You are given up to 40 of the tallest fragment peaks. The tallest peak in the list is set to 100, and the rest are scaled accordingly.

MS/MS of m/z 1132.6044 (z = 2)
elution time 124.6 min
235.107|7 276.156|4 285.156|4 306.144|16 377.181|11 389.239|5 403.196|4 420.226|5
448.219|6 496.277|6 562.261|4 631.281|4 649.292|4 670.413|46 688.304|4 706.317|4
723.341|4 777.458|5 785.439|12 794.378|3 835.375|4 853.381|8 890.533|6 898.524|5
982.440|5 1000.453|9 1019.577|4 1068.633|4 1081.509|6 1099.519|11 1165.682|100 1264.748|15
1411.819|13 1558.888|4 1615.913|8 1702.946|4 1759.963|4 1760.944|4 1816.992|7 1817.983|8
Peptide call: AYAAAGGSGFFVPGLIDPALIEK
How sure: near certain, 99%
PTMs: none
Calculated monoisotopic mass: 2263.1889 Da
Error: +2.4 ppm
Share of listed intensity explained: 91%
Bonds covered: 17 of 22
Residues whose order the peaks leave open: A1-Y2, G14-L15, P18-L20, E22-K23
Matched peaks: b2 (235.107), y2 (276.156), b3 (306.144), b4 (377.181), y3 (389.239), a5 (420.226), b5 (448.219), PGLID internal (496.277), b7 (562.261), b8-H2O (631.281), b8 (649.292), y6 (670.413), b9-H2O (688.304), b9 (706.317), y7 (785.439), b10-H2O (835.375), b10 (853.381), y8 (898.524), b11-H2O (982.440), b11 (1000.453), y10 (1068.633), b12-H2O (1081.509), b12 (1099.519), y11 (1165.682), y12 (1264.748), y13 (1411.819), y14 (1558.888), y15 (1615.913), y16 (1702.946), y17 (1759.963), y18 (1816.992), y18 13C (1817.983)

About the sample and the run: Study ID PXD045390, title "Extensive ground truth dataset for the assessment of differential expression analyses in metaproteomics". The peptides result from digestion with trypsin. These are HCD spectra acquired on Orbitrap Exploris 480.